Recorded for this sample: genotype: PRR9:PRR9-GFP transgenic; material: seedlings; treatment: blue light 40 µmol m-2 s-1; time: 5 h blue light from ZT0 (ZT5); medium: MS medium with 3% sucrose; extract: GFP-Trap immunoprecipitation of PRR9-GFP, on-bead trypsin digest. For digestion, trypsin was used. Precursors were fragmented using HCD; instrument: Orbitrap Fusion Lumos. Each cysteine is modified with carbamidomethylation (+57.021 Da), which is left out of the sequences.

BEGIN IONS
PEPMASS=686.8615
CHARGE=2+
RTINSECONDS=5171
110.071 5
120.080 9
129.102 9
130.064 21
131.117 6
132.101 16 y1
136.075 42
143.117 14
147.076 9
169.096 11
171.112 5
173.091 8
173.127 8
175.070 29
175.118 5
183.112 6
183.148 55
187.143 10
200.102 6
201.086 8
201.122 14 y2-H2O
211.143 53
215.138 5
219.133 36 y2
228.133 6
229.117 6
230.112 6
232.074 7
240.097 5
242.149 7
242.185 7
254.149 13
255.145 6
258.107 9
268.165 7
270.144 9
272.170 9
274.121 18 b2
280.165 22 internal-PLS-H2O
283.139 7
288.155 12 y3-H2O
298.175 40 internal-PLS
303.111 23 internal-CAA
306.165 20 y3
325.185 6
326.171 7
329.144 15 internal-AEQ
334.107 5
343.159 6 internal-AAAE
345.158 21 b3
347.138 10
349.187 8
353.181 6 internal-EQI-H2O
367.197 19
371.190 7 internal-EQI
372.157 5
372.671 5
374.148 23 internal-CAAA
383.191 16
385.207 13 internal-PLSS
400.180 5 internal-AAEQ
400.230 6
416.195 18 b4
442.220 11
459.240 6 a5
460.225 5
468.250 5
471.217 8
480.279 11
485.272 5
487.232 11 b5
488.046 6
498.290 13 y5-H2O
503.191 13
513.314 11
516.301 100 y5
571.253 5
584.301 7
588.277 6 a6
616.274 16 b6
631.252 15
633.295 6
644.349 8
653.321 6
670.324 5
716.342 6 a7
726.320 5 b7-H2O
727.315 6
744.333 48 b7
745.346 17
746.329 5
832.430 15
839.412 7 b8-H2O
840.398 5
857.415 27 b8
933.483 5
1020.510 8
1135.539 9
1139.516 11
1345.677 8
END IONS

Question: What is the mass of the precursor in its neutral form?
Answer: It comes to 1371.708 Da, via (m/z − 1.00728) × 2.

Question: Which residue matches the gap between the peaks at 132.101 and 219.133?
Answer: Observed difference: 87.032. Matching residue: serine (S). Residue mass: 87.032.

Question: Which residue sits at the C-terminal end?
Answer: L/I, that is, leucine or isoleucine.

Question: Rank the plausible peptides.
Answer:
1) ICAAAEQIPLSSL (0.99)

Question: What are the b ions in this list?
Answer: b2, b3, b4, b5, b6, b7 and b8.

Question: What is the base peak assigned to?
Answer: Ion y5 is the peak at m/z 516.301: the last 5 residues (PLSSL), charge 1+.

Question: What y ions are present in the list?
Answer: y1, y2, y3 and y5.

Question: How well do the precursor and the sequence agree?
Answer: Theoretical m/z = 686.8607, thus error = +1.2 ppm.